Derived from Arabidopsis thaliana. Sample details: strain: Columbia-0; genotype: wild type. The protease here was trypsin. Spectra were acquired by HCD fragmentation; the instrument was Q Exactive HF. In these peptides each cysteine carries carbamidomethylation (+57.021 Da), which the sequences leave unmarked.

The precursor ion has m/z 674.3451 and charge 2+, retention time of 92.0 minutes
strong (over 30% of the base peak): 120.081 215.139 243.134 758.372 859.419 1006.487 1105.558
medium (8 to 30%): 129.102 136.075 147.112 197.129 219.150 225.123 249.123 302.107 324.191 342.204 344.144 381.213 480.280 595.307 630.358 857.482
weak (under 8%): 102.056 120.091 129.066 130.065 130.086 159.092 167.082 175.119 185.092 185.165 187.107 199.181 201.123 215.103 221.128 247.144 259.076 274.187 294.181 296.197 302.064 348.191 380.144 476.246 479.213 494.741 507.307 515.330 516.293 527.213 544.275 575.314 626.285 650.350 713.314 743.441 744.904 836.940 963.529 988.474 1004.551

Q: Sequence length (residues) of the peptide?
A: 11 amino acid residues.

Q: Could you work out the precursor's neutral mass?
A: M = (m/z − 1.00728) × 2 = 1346.676 Da.

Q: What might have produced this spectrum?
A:
1. EIVFTYDVSFK, 99%

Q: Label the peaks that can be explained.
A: y1 at 147.112, y2 at 294.181, y3 at 381.213, y4 at 480.280, y5 at 595.307, y6 at 758.372, y7 at 859.419, y8 at 1006.487, y9 at 1105.558, b2 at 243.134, b3 at 342.204, y1-H2O at 129.102, y1-NH3 at 130.086, y8-H2O at 988.474, y8-H2O 2+ at 494.741, y9-H2O 2+ at 544.275, b2-H2O at 225.123, b3-H2O at 324.191, a1 at 102.056, a2 at 215.139, internal-VS at 187.107, internal-DV at 215.103, internal-VF-CO at 219.150, internal-FT-CO at 221.128, internal-VF at 247.144, internal-FT at 249.123, internal-VFT at 348.191, internal-TYD at 380.144, internal-TYDV at 479.213, internal-FTYD at 527.213, imm F at 120.081, imm Y at 136.075

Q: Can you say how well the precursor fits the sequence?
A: The calculated m/z equals 674.3452; accordingly, the error equals -0.1 ppm.

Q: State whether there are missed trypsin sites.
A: No missed cleavages.

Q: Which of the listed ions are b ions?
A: b2 and b3.